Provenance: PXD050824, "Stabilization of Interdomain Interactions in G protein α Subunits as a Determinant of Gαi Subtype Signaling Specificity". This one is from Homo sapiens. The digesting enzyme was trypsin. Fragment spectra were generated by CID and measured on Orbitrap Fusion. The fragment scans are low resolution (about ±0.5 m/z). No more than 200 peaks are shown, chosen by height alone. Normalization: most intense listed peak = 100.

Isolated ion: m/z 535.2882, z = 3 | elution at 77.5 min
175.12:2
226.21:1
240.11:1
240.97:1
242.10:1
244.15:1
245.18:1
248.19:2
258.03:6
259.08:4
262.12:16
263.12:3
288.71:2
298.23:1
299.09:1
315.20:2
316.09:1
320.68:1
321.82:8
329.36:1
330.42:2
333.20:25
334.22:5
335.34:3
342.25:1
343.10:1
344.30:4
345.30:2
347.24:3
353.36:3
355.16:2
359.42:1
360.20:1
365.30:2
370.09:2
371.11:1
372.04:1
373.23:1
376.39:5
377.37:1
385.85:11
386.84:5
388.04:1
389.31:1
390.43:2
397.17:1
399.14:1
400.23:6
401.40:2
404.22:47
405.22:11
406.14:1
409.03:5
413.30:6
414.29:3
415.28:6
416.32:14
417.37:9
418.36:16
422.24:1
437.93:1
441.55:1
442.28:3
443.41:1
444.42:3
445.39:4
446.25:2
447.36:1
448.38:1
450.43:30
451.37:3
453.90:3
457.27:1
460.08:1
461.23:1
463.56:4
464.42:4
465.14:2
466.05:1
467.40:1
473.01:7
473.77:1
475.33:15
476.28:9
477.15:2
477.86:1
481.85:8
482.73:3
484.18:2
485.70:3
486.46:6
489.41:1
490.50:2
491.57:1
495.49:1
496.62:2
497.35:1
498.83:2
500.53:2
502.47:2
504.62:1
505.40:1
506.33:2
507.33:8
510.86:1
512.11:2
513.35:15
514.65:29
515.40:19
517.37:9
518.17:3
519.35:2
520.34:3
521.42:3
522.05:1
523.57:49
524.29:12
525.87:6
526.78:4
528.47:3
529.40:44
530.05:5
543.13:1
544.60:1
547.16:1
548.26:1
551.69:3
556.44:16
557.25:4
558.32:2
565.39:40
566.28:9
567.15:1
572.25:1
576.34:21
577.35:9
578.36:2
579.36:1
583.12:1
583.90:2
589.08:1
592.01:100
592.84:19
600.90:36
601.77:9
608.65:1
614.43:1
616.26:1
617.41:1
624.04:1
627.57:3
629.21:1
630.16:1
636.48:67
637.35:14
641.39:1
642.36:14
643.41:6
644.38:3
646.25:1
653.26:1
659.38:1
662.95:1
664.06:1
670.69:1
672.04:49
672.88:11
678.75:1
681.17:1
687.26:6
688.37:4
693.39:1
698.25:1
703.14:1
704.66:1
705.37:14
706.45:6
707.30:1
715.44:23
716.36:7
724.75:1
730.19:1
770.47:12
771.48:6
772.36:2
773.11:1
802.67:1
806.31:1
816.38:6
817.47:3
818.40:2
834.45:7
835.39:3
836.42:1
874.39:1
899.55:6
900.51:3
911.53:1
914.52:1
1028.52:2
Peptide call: (tmt)-AVLEQEETAAASR
Confidence: almost certain
Mods: a TMT 6/10/11-plex tag on the N-terminus
Formula: C64[13C]4H115N18[15N]O25
Monoisotopic mass: 1602.8416 Da
Precursor mass error: +0.7 ppm
Explained intensity: 58%
Backbone bonds with an ion: 11 of 12
Order taken from the database: A1-V2
Interpreted peaks: 175.12 [y1], 262.12 [y2], 315.20 [y3-H2O], 321.82 [b4++], 333.20 [y3], 385.85 [b5++], 400.23 [b2], 401.40 [b2 13C], 404.22 [y4], 405.22 [y4 13C], 450.43 [b6++], 475.33 [y5], 481.85 [y9++], 513.35 [b3], 514.65 [b7++], 529.40 [precursor-H2O+++], 556.44 [b8-H2O++], 565.39 [b8++], 576.34 [y6], 577.35 [y6 13C], 592.01 [b9-H2O++], 600.90 [b9++], 636.48 [b10++], 642.36 [b4], 643.41 [b4 13C], 672.04 [b11++], 705.37 [y7], 715.44 [b12++], 770.47 [b5], 771.48 [b5 13C], 834.45 [y8], 835.39 [y8 13C], 899.55 [b6], 900.51 [b6 13C]